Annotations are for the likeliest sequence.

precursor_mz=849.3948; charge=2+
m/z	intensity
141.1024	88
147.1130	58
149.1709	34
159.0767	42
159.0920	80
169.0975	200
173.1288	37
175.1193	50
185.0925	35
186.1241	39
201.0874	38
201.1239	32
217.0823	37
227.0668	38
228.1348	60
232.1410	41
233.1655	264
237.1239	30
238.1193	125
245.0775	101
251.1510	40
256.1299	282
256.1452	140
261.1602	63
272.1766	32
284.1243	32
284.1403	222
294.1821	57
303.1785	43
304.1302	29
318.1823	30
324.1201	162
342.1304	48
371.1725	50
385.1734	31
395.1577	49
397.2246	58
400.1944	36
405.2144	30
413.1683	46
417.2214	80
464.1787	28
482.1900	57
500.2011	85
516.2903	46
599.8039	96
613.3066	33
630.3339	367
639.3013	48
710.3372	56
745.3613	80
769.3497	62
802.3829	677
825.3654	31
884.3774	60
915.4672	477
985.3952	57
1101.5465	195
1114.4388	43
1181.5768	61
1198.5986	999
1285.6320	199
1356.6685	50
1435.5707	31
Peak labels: 175.12: y1 +R; 232.14: y2 +G; 303.18: y3 +A; 417.22: y4 +N; 516.29: y5 +V; 630.33: y6 +N; 745.36: y7 +D; 802.38: y8 +G; 915.47: y9 +L; 1101.55: y10 +W; 1198.60: y11 +P; 599.80: y11++; 1285.63: y12 +S; 1356.67: y13 +A; 245.08: b2 +ED; 342.13: b3 +P; 413.17: b4 +A; 500.20: b5 +S; 400.19: y4-NH3; 613.31: y6-NH3; 1181.58: y11-NH3; 227.07: b2-H2O; 324.12: b3-H2O; 395.16: b4-H2O; 482.19: b5-H2O; 217.08: a2; 385.17: a4; 141.10: internal PA-CO; 159.08: internal AS; 169.10: internal PA; 185.09: internal SP; 238.12: internal PAS-H2O; 256.13: internal PAS; 256.15: internal PW-CO; 284.12: internal DPA; 284.14: internal PW; 371.17: internal SPW; 397.22: internal PWL; 159.09: immonium W
Match: EDPASPWLGDNVNAGR, 99%
Calculated monoisotopic mass: 1696.7805 Da
Intensity explained: 81%
Backbone bonds with an ion: 14 of 15
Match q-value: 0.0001
Measured neutral mass: 1696.775 Da

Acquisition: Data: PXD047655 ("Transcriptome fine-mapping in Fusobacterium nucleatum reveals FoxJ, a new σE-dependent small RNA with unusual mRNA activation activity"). Organism(s): Fusobacterium nucleatum subsp. nucleatum ATCC 23726. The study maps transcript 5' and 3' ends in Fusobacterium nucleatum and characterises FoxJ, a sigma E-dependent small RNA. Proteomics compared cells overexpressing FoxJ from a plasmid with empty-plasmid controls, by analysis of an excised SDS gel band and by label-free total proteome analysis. Sample conditions: strain: ATCC 23726; material: cells; genome: NZ_CP028109.1. Protein digestion was performed with trypsin. Mass spectrometer: Orbitrap Fusion. Fragmentation method: HCD.